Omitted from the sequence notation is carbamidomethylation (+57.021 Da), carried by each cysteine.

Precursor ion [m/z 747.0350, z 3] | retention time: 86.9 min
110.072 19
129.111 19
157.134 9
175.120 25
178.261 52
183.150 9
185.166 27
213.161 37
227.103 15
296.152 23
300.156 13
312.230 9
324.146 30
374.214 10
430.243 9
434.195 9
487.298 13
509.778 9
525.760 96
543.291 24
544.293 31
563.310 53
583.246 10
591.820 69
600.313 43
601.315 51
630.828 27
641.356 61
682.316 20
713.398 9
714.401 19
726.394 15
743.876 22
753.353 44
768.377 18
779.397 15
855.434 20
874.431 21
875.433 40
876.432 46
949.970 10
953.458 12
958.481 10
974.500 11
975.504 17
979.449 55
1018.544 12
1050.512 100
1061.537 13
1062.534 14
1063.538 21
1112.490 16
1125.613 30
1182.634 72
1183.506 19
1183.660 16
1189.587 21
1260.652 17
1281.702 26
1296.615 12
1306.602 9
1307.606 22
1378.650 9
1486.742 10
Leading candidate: HWQMVAPEPLPGQHSNPASR (firm, 99%)
Chemical formula: C98H147N31O28S
Calculated monoisotopic mass: 2238.0753 Da
Error: +3.5 ppm
Bonds covered: 10 of 19
Protein match: Hypothetical conserved protein (RHE_CH00027, Q2KE76)
Taxon: Rhizobium etli
Precursor neutral mass: 2238.083 Da
Residues whose order the peaks leave open: H1-W2, Q3-M4, P7-E8, P9-L10, G12-Q13, H14-N16, P17-S19
Matched peaks:
110.072 19 immonium H
129.111 19 none
157.134 9 none
175.120 25 y1
178.261 52 none
183.150 9 none
185.166 27 none
213.161 37 none
227.103 15 none
296.152 23 a2
300.156 13 none
312.230 9 none
324.146 30 b2
374.214 10 none
430.243 9 y4
434.195 9 b3-H2O
487.298 13 none
509.778 9 none
525.760 96 y10++
543.291 24 none
544.293 31 none
563.310 53 none
583.246 10 b4
591.820 69 none
600.313 43 none
601.315 51 none
630.828 27 y12++
641.356 61 none
682.316 20 b5
713.398 9 none
714.401 19 none
726.394 15 none
743.876 22 y14++
753.353 44 b6
768.377 18 y7
779.397 15 y15++
855.434 20 none
874.431 21 none
875.433 40 none
876.432 46 none
949.970 10 y18-NH3++
953.458 12 y9
958.481 10 y18++
974.500 11 none
975.504 17 none
979.449 55 b8
1018.544 12 none
1050.512 100 y10
1061.537 13 none
1062.534 14 none
1063.538 21 none
1112.490 16 none
1125.613 30 none
1182.634 72 none
1183.506 19 none
1183.660 16 none
1189.587 21 b10
1260.652 17 y12
1281.702 26 none
1296.615 12 none
1306.602 9 none
1307.606 22 none
1378.650 9 none
1486.742 10 y14

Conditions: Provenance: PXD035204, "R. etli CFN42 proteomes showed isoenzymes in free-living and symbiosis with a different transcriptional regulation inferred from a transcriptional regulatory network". Species sampled: Rhizobium etli CFN 42. Cells lysed in urea/CHAPS, reduced, alkylated with IAA, ethanol-precipitated, lysines chemically acetylated, trypsin-digested, SDC removed; nano-LC-MS/MS on Orbitrap, MaxQuant label-free identification. Conditions of this sample: strain: CFN42; material: bacteroids from root nodules; setting: symbiosis with Phaseolus vulgaris; time: 18 days post-inoculation. Protein cleavage by trypsin. Acquired on LTQ with HCD.